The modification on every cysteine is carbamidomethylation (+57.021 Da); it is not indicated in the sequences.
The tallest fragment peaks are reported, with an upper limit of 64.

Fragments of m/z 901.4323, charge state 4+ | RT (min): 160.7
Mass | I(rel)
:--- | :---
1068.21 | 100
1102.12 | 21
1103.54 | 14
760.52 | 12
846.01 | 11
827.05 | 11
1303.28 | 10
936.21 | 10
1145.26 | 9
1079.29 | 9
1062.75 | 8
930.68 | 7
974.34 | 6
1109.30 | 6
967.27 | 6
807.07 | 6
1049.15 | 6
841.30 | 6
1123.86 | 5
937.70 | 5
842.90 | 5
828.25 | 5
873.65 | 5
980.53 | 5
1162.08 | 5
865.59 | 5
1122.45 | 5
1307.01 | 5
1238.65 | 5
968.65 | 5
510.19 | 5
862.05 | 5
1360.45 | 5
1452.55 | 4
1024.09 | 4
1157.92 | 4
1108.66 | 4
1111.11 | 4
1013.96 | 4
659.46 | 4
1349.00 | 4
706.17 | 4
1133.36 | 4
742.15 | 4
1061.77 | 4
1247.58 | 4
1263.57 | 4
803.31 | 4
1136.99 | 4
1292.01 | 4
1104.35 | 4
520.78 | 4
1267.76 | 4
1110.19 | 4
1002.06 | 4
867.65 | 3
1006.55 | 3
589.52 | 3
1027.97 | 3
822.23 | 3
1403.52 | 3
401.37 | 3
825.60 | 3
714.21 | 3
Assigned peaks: 1068.21 y29+++, 760.52 y7, 1303.28 y23++, 936.21 y25+++, 930.68 y9, 1109.30 y20++, 873.65 y8, 1024.09 y18++, 659.46 y6, 1061.77 y10, 1403.52 y25++, 401.37 b4
Top candidate: IGETPLADSILCDGLTDAFHNYHMGITAENVAR picked at isotope +1
Conf.: 0.35
Alternative assignments: IGETPLADSILCDGLTDAFHN[Deamidated]YHMGITAENVAR, probability 0.30
The 1 Da shift has two readings: isotope or deamidation.

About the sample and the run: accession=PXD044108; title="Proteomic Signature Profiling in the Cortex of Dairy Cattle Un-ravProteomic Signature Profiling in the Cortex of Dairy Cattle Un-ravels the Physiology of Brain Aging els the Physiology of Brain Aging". The sample was sourced from Bos taurus. Experimental condition: material: brain cortex; health: healthy; treatment: aged (16-24 years). Cleavage enzyme: trypsin. The instrument was LTQ Orbitrap, and the fragmentation method was CID. The fragment scans are low resolution (about ±0.5 m/z).